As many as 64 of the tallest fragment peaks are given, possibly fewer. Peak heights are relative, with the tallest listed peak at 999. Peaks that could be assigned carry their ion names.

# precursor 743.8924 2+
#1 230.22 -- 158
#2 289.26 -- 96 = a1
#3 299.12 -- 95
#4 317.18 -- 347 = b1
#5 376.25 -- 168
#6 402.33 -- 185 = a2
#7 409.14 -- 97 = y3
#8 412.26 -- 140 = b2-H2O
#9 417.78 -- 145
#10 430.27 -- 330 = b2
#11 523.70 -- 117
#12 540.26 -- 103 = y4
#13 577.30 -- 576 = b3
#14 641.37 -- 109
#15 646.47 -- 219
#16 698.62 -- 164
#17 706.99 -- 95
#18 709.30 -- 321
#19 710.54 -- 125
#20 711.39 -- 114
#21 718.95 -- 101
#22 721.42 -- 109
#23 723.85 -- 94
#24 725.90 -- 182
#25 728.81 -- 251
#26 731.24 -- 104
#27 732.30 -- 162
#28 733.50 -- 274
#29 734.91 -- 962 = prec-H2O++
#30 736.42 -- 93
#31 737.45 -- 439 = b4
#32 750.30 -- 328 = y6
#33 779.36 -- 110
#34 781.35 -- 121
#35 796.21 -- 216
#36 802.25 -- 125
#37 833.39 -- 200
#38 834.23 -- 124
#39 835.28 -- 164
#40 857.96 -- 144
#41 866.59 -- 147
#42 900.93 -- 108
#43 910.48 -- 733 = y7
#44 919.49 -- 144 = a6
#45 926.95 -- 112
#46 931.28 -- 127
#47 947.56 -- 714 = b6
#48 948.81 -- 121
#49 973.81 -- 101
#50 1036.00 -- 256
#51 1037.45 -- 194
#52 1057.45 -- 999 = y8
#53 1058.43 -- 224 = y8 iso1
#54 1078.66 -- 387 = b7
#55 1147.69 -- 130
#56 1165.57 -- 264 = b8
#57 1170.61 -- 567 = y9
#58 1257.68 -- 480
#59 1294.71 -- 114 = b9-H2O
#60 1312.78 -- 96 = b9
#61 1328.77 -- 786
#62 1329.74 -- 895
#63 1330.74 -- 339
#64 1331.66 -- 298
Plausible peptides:
  [TMT6plex]-SIFC[Carbamidomethyl]PLMSFR: confident, 99%
Molecular formula: C65[13C]4H108N15[15N]O16S2
Monoisotopic mass: 1485.7675 Da
Mass error: +1.8 ppm
Explained intensity: 48%

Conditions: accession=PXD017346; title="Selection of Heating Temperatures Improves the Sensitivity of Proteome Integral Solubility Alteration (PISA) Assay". Sample from Homo sapiens. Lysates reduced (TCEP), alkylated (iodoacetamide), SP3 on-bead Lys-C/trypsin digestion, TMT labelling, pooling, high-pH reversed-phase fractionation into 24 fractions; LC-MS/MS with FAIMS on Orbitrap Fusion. The sample: material: cell line lysate. Proteins were subjected to digestion with trypsin. Instrument = Orbitrap Fusion; fragmentation = CID. Fragment m/z values are accurate only to about 0.5.